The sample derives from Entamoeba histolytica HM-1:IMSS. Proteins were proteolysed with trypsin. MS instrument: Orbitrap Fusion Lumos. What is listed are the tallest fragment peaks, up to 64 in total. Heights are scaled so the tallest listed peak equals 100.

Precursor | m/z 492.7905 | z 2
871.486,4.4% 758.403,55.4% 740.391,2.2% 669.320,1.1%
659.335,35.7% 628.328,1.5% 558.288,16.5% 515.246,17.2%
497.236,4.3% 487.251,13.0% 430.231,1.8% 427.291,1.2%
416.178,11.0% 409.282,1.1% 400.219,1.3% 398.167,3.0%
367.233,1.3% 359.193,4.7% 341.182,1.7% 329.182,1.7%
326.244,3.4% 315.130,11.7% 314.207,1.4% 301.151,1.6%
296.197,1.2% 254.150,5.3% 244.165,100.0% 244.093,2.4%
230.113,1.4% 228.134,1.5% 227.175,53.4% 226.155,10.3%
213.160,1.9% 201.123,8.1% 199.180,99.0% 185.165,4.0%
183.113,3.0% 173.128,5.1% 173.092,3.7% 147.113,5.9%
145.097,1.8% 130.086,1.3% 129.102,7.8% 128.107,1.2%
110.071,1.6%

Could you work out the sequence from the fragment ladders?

Precursor neutral mass is 983.566 Da (m/z 492.7905, charge state 2+).

y-ion ladder, read starting at the C-terminus, from H2O plus a proton (19.018):
y1 147.113: +128.095 = K
y2 244.165: +97.052 = P
y3 359.193: +115.028 = D
y4 430.231: +71.038 = A
y5 487.251: +57.020 = G
y6 558.288: +71.037 = A
y7 659.335: +101.047 = T
y8 758.403: +99.068 = V
y9 871.486: +113.083 = L/I
The last y ion falls 113.09 short of MH+, which corresponds to L/I

We read the b series from the N-terminus, starting from a proton (1.007):
b2 227.175: +226.168 = possibly L/I + L/I
b3 326.244: +99.069 = V
b4 427.291: +101.047 = T

The peptide that matches is LIVTAGADPK, with a calculated mass of 983.565 Da. The ladders do not distinguish L from I.

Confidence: confident
Assigned peaks:
m/z 129.102: y1-18
m/z 130.086: y1-17
m/z 145.097: TA-28 internal
m/z 147.113: y1
m/z 173.092: TA internal
m/z 173.128: VT-28 internal
m/z 183.113: VT-18 internal
m/z 185.165: IV-28 internal
m/z 199.180: a2
m/z 201.123: VT internal
m/z 213.160: IV internal
m/z 226.155: y2-18
m/z 227.175: b2
m/z 230.113: TAG internal
m/z 244.093: GAD internal
m/z 244.165: y2
m/z 296.197: IVT-18 internal
m/z 301.151: TAGA internal
m/z 314.207: IVT internal
m/z 315.130: AGAD internal
m/z 326.244: b3
m/z 329.182: VTAG internal
m/z 341.182: y3-18
m/z 359.193: y3
m/z 409.282: b4-18
m/z 427.291: b4
m/z 430.231: y4
m/z 487.251: y5
m/z 558.288: y6
m/z 659.335: y7
m/z 740.391: y8-18
m/z 758.403: y8
m/z 871.486: y9